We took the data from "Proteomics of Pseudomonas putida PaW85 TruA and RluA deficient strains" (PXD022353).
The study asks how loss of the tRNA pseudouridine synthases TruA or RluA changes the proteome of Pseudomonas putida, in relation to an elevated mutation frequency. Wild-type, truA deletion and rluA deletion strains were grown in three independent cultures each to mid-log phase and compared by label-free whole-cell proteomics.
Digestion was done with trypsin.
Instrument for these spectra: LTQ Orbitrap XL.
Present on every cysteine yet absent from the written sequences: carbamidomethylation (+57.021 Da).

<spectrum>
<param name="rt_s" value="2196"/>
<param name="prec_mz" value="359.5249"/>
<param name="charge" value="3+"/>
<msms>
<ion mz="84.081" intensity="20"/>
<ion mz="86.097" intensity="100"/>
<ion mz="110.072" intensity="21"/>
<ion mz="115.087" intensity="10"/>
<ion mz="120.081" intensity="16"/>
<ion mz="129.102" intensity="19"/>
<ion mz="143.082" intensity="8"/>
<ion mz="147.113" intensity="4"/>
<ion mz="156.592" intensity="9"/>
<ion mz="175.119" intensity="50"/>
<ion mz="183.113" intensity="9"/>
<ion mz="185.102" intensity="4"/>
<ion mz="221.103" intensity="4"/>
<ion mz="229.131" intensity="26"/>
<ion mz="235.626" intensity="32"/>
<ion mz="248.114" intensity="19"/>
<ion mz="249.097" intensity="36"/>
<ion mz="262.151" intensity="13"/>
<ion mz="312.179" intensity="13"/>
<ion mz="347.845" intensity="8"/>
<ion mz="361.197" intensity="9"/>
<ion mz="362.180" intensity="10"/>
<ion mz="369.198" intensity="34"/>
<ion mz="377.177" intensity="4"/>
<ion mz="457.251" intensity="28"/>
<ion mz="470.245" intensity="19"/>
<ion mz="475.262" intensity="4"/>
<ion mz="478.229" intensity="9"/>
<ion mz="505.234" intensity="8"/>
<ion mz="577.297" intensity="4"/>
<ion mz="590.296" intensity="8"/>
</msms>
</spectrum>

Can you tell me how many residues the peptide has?
The peptide has 9 residues.

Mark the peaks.
175.119 → y1 +R
312.179 → y2 +H
156.592 → y2 2+
369.198 → y3 +G
185.102 → y3 2+
470.245 → y4 +T
235.626 → y4 2+
248.114 → b2-H2O
249.097 → b2-NH3
361.197 → b3-H2O
362.180 → b3-NH3
475.262 → b4-NH3
590.296 → b5-NH3
86.097 → imm L/I
110.072 → imm H

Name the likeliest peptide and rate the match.
QHLLDTGHR (0.99)